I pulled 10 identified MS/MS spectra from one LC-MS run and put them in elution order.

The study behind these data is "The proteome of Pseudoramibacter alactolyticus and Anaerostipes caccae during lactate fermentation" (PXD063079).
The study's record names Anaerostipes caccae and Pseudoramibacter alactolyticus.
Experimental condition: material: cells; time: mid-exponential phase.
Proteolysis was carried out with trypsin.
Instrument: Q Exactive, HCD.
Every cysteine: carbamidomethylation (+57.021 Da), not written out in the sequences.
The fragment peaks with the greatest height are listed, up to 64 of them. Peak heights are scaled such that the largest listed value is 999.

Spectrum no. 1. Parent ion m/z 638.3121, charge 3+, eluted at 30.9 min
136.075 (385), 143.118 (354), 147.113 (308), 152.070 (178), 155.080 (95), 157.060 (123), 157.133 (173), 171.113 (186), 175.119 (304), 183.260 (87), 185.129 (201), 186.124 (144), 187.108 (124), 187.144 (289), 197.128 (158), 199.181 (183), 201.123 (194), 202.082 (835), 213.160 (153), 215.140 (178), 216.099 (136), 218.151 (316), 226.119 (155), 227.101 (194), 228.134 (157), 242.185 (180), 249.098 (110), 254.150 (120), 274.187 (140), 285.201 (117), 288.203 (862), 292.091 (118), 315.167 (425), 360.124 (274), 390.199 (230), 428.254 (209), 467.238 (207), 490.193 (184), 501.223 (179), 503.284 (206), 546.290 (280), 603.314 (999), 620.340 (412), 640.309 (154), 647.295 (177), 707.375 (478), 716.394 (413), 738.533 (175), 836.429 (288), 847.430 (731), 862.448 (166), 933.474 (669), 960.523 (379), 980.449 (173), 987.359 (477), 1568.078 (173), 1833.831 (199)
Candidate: KLYSQPM[+15.9949]DPEGFIGDAK selected as M+1
Match confidence: fairly confident
Next best: KLYSQP[+15.9949]MDPEGFIGDAK selected as M+1 (doubtful)
Same sequence; the site is what is uncertain.
Modifications: oxidation on M7 | Formula: C85H130N20O28S | Order not shown by the fragments: K1-L2, Y3-Q5, P6-D8, G11-F12, G14-D15
Fragment annotation (best match):
136.075,Imm-Y
147.113,y1
201.123,y2-17
218.151,y2
242.185,b2
315.167,y3-18
360.124,internal-PM[+15.9949]D
390.199,y4
467.238,y9^2
503.284,y5
603.314,b5-17
620.340,b5
707.375,y7
836.429,y8
933.474,y9

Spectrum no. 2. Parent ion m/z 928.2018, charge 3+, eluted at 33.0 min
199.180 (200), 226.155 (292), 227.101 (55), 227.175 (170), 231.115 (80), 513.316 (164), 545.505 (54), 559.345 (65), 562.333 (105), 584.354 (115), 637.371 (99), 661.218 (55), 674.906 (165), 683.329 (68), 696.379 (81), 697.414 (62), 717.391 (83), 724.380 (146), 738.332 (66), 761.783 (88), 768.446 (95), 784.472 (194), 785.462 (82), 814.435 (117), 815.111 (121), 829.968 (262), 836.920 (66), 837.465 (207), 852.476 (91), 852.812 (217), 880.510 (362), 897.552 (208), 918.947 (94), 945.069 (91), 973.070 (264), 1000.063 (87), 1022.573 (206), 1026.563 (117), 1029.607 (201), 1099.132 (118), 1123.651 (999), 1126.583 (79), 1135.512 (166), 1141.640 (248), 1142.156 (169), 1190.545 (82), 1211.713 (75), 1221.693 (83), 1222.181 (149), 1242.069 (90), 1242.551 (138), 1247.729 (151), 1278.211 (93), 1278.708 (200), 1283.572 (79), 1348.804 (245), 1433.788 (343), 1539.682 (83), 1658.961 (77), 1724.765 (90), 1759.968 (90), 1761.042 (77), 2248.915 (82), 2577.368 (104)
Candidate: LILCSHLGKPKGEPKPELSLAPVAAR selected as M+1
Match confidence: fairly confident
Modifications: only the fixed ones | Formula: C125H213N35O34S | Order not shown by the fragments: L3-C4, S5-H6, G8-K9, P10-K11, G12-E13, P14-K15, P16-E17, S19-L20, P22-R26
Fragment annotation:
199.180,a2
226.155,internal-KP
227.101,internal-EP
227.175,b2
513.316,y5
562.333,y11^2
584.354,y6
637.371,internal-PKGEPK
674.906,y13^2
717.391,b13^2
724.380,b6
784.472,y8
829.968,b15^2
837.465,b7
852.476,y24^3
852.812,y24^3 M+1
880.510,y17^2
897.552,y9
973.070,y19^2
1022.573,b9
1029.607,y20^2
1123.651,y11
1141.640,y22^2
1247.729,b11
1278.211,y24^2
1278.708,y24^2 M+1
1348.804,y13
1433.788,b13
1658.961,b15

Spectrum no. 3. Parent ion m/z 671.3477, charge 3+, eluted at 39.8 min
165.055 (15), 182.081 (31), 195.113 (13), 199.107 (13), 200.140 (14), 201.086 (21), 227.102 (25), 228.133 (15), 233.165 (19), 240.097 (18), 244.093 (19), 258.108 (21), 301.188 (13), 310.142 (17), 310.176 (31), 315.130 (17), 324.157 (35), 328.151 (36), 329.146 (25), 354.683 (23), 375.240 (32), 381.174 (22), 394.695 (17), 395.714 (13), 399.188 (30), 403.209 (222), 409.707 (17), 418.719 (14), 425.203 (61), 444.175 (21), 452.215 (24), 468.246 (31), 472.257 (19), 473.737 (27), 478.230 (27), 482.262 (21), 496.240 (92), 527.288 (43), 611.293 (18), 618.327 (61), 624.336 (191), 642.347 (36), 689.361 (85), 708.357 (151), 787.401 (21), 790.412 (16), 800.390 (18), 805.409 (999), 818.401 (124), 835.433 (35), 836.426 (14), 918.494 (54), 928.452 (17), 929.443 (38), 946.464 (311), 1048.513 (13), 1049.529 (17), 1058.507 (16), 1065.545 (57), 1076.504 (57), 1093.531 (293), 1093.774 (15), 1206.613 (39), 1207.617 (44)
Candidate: KFVNEAEQFIPPETAKY selected as M+1
Match confidence: confident
Modifications: none | Formula: C94H139N21O28 | Order not shown by the fragments: K1-V3, N4-E5, P12-E13, T14-A15
Fragment annotation:
182.081,y1
195.113,internal-PP
199.107,internal-PE-28
200.140,internal-AK
201.086,internal-EA
227.102,internal-PE
240.097,internal-EQ-18
244.093,internal-NE
258.108,internal-EQ
301.188,internal-TAK
310.142,internal-PET-18
310.176,y2
315.130,internal-NEA
324.157,internal-PPE
328.151,internal-PET
329.146,internal-AEQ
354.683,y6^2
375.240,b3
394.695,y7-17^2
399.188,internal-PETA
403.209,y7^2
409.707,b7^2
425.203,internal-PPET
444.175,internal-NEAE
472.257,b4-17
473.737,b8^2
482.262,y4
496.240,internal-PPETA
618.327,b5
624.336,internal-PPETAK
689.361,b6
708.357,y6
787.401,y7-18
790.412,a7
800.390,b7-18
805.409,y7
818.401,b7
918.494,y8
928.452,b8-18
929.443,b8-17
946.464,b8
1076.504,b9-17
1093.531,b9
1206.613,b10
1207.617,b10 M+1

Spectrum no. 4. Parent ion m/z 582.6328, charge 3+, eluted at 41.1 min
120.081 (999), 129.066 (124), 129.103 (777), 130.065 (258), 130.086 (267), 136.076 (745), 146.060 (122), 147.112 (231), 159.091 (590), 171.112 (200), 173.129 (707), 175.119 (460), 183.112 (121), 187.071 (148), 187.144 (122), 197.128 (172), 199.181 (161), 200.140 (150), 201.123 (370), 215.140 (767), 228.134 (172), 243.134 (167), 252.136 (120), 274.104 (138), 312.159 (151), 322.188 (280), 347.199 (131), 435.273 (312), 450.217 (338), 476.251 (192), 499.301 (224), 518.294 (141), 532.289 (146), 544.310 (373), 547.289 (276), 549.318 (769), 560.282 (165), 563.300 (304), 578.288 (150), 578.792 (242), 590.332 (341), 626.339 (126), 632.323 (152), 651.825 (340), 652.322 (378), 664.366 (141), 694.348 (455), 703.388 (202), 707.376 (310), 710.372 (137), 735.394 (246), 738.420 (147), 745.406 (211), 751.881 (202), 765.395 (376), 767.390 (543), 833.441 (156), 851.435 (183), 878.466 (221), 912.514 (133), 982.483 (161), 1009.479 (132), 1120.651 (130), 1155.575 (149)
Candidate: EISIFGESHIDGIAEK selected as M+1
Match confidence: fairly confident
Modifications: none | Formula: C77H121N19O27 | Order not shown by the fragments: E1-I2, S3-I4, G6-H9, D11-I13, A14-E15
Fragment annotation:
120.081,Imm-F
129.103,y1-18
130.086,y1-17
147.112,y1
215.140,a2
243.134,b2
274.104,internal-GES
312.159,b3-18
347.199,y3
476.251,y9-18^2
578.288,y11^2
578.792,y11^2 M+1
632.323,y6
651.825,y12^2
652.322,y12^2 M+1
745.406,y7
751.881,y14^2
1155.575,y11

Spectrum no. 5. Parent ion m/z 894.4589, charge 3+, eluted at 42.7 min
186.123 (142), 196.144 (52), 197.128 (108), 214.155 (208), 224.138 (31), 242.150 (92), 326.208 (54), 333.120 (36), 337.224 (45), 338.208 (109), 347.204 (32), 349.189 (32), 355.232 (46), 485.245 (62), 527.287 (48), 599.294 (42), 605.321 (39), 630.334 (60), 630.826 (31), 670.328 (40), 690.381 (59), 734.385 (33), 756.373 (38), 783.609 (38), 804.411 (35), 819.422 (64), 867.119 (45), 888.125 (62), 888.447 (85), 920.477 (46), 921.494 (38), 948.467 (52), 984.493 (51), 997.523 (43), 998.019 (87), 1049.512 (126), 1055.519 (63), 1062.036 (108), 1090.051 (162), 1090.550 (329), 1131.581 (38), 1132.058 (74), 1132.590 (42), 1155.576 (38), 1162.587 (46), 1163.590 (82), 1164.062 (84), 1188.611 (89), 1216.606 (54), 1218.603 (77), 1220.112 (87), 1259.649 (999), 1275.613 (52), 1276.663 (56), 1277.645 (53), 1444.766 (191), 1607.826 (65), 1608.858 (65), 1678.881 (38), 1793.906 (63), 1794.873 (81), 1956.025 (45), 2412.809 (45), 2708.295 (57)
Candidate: QILM[+15.9949]GGASIDAYGKPLTEETLETAR selected as M+1
Match confidence: confident
Modifications: oxidation on M4 | Formula: C115H190N30O41S | Order not shown by the fragments: G5-A7, S8-I9, G13-K14, T20-E22, T23-R25
Fragment annotation:
186.123,internal-GK
214.155,a2
224.138,b2-18
242.150,b2
333.120,internal-M[+15.9949]GGA
337.224,b3-18
338.208,b3-17
347.204,y3
349.189,internal-YGK
355.232,b3
485.245,b4-17
599.294,b6-17
630.334,y11^2
670.328,b7-17
690.381,y6
756.373,b8-18
804.411,y14^2
819.422,y7
888.125,precursor-18^3
888.447,precursor-17^3
948.467,y8
984.493,b10-18
997.523,y18^2
998.019,y18^2 M+1
1049.512,y9
1055.519,b11-18
1090.051,y21^2
1090.550,y21^2 M+1
1162.587,y10
1163.590,y10 M+1
1218.603,b12-18
1220.112,y23^2
1259.649,y11
1275.613,b13-18
1276.663,y24^2
1444.766,y13
1607.826,y14
1678.881,y15
1793.906,y16

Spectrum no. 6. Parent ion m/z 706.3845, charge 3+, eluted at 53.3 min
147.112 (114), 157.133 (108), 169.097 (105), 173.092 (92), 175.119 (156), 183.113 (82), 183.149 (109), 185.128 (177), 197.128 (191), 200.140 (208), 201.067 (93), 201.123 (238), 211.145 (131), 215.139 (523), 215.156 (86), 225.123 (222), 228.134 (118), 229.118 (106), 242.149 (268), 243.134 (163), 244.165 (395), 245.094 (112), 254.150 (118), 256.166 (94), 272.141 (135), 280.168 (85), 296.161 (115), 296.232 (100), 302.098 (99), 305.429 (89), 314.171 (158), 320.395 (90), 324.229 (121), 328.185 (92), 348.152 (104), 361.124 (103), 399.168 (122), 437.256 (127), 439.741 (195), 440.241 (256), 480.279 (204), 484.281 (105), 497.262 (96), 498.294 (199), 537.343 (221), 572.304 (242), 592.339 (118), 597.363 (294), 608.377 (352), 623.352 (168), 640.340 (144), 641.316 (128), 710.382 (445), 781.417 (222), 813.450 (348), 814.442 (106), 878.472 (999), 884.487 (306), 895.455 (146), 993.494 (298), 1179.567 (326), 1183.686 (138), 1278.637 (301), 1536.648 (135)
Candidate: EIALAVIQVGEDPASSVYVR selected as M+1
Match confidence: confident
Modifications: none | Formula: C94H154N24O31 | Order not shown by the fragments: E1-I2, L4-A5, I7-Q8, G10-E11, S16-V17, Y18-V19
Fragment annotation:
157.133,internal-IA-28
169.097,internal-PA
175.119,y1
185.128,internal-IA
200.140,internal-QV-28
215.139,a2
225.123,b2-18
228.134,internal-QV
242.149,internal-IQ
243.134,b2
256.166,internal-ALA
296.161,b3-18
302.098,internal-GED
314.171,b3
437.256,y3
439.741,y8^2
440.241,y8^2 M+1
480.279,b5-18
498.294,b5
597.363,b6
623.352,y5
710.382,y6
781.417,y7
878.472,y8
993.494,y9
1179.567,y11
1278.637,y12

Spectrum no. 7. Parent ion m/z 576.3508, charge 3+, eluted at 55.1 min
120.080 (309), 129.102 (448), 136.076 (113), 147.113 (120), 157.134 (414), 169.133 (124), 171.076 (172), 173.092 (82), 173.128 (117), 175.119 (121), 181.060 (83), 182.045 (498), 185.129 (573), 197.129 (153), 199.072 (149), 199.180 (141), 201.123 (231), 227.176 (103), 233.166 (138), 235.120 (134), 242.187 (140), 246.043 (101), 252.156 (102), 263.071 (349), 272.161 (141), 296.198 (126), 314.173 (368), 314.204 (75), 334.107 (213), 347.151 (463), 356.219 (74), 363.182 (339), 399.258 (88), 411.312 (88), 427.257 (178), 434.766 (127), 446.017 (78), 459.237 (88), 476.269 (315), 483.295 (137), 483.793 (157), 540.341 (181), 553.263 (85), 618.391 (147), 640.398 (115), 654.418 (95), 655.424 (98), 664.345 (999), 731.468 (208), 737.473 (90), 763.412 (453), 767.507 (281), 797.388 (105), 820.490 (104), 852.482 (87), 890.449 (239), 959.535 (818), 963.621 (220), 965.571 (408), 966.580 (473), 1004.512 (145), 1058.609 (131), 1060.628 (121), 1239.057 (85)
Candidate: LAEILKVPVVSTIMGR selected as M+1
Match confidence: confident
Modifications: none | Formula: C78H140N20O21S | Order not shown by the fragments: L1-A2, P8-V9, S11-T12, M14-G15
Fragment annotation:
157.134,a2
169.133,internal-VP-28
175.119,y1
185.129,b2
197.129,internal-VP
199.180,internal-IL-28
227.176,internal-IL
242.187,internal-LK
296.198,internal-VPV
314.173,b3
356.219,internal-EIL
363.182,y3
427.257,b4
459.237,y4-17
476.269,y4
540.341,b5
664.345,y6
763.412,y7
767.507,b7
959.535,y9
963.621,b9
1058.609,y10

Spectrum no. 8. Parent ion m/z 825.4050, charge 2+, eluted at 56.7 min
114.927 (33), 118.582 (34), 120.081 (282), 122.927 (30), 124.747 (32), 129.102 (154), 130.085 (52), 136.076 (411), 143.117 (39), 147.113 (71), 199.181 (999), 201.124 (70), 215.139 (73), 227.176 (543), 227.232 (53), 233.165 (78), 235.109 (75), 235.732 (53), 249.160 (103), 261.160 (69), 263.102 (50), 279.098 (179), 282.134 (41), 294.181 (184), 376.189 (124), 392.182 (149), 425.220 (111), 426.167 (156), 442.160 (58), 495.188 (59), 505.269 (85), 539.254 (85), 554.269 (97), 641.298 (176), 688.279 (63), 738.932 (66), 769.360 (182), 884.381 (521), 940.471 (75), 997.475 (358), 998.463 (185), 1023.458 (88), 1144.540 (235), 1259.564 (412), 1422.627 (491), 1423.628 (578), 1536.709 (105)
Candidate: ILYDFLDQSEMFK selected as M+1
Match confidence: confident
Modifications: none | Formula: C77H113N15O23S | Order not shown by the fragments: none
Fragment annotation:
120.081,Imm-F
129.102,y1-18
130.085,y1-17
136.076,Imm-Y
147.113,y1
199.181,a2
227.176,b2
233.165,internal-FL-28
235.109,internal-DF-28
261.160,internal-FL
263.102,internal-DF
279.098,internal-YD
294.181,y2
376.189,internal-DFL
392.182,internal-LYD
425.220,y3
426.167,internal-YDF
495.188,internal-SEMF
505.269,b4
539.254,internal-LYDF
554.269,y4
641.298,y5
769.360,y6
884.381,y7
997.475,y8
1144.540,y9
1259.564,y10
1422.627,y11
1423.628,y11 M+1

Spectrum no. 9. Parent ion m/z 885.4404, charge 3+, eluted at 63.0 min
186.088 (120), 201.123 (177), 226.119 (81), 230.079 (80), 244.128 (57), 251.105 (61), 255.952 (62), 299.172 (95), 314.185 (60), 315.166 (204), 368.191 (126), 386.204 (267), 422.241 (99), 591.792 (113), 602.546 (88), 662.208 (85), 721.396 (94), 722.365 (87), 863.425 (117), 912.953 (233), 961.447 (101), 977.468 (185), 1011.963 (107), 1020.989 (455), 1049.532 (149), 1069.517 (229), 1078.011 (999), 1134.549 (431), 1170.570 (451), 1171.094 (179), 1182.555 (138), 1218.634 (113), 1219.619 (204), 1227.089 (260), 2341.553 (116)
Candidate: SLNALNSETLAELDQCFSEISRR selected as M+1
Match confidence: fairly confident
Modifications: only the fixed ones | Formula: C110H181N33O41S | Order not shown by the fragments: S1-L2, T9-D14, Q15-R23
Fragment annotation:
186.088,internal-NA
201.123,b2
299.172,internal-LNA
315.166,b3
368.191,b4-18
386.204,b4
591.792,y9^2
912.953,y15^2
977.468,y16^2
1020.989,y17^2
1078.011,y18^2
1134.549,y19^2
1182.555,y9
1227.089,y21^2

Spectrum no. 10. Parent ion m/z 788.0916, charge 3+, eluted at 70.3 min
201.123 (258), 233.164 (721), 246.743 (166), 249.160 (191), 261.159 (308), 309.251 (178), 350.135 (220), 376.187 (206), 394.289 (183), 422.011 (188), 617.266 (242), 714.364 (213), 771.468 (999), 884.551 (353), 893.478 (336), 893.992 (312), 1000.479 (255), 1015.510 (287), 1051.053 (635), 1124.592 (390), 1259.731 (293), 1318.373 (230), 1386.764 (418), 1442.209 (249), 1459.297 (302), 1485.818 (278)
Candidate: IFDSLNWVENMKLPIETALK selected as M+1
Match confidence: fairly confident
Modifications: none | Formula: C109H173N25O31S | Order not shown by the fragments: S4-L5, N6-W7, E9-K12, P14-K20
Fragment annotation:
201.123,internal-SL
233.164,a2
261.159,b2
350.135,internal-FDS
376.187,b3
771.468,y7
884.551,y8
893.478,y15^2
1051.053,y18^2
1124.592,y19^2
1386.764,y12
1485.818,y13